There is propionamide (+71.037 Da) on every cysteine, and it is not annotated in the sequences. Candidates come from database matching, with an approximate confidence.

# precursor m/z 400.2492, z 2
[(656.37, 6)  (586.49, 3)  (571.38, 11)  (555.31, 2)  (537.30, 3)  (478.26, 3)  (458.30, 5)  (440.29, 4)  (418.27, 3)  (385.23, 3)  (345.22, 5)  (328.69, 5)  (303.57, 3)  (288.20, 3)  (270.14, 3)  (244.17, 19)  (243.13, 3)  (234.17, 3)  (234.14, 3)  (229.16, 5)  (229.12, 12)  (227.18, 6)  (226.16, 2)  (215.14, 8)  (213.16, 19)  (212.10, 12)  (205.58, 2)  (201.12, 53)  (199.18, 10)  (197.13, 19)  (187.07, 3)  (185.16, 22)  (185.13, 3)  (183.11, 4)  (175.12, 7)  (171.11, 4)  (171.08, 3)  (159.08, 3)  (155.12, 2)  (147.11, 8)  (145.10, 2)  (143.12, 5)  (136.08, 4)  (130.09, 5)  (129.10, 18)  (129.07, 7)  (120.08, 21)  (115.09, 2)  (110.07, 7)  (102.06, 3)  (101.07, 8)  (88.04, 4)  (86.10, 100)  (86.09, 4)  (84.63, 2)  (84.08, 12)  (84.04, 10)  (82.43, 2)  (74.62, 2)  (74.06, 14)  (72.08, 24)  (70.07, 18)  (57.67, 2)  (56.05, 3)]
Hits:
#1 DLLLTPK	70%
#2 DLILTPK	25%
Peak labels (top candidate):
[(656.37, 6) [?]  (586.49, 3) [?]  (571.38, 11) [y5]  (555.31, 2) [?]  (537.30, 3) [?]  (478.26, 3) [?]  (458.30, 5) [y4]  (440.29, 4) [y4-H2O]  (418.27, 3) [?]  (385.23, 3) [?]  (345.22, 5) [y3]  (328.69, 5) [?]  (303.57, 3) [?]  (288.20, 3) [?]  (270.14, 3) [?]  (244.17, 19) [y2]  (243.13, 3) [?]  (234.17, 3) [?]  (234.14, 3) [?]  (229.16, 5) [?]  (229.12, 12) [b2]  (227.18, 6) [internal-LL]  (226.16, 2) [y2-H2O]  (215.14, 8) [internal-LT]  (213.16, 19) [?]  (212.10, 12) [?]  (205.58, 2) [?]  (201.12, 53) [a2]  (199.18, 10) [internal-LL-CO]  (197.13, 19) [internal-LT-H2O]  (187.07, 3) [?]  (185.16, 22) [?]  (185.13, 3) [?]  (183.11, 4) [?]  (175.12, 7) [?]  (171.11, 4) [?]  (171.08, 3) [?]  (159.08, 3) [?]  (155.12, 2) [?]  (147.11, 8) [y1]  (145.10, 2) [?]  (143.12, 5) [?]  (136.08, 4) [?]  (130.09, 5) [y1-NH3]  (129.10, 18) [y1-H2O]  (129.07, 7) [?]  (120.08, 21) [?]  (115.09, 2) [?]  (110.07, 7) [?]  (102.06, 3) [?]  (101.07, 8) [?]  (88.04, 4) [a1]  (86.10, 100) [immonium L/I]  (86.09, 4) [?]  (84.63, 2) [?]  (84.08, 12) [immonium K-NH3]  (84.04, 10) [?]  (82.43, 2) [?]  (74.62, 2) [?]  (74.06, 14) [immonium T]  (72.08, 24) [?]  (70.07, 18) [immonium P]  (57.67, 2) [?]  (56.05, 3) [?]]

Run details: This one is from Bos taurus. Proteins were cut into peptides with trypsin. Instrument = Q Exactive HF.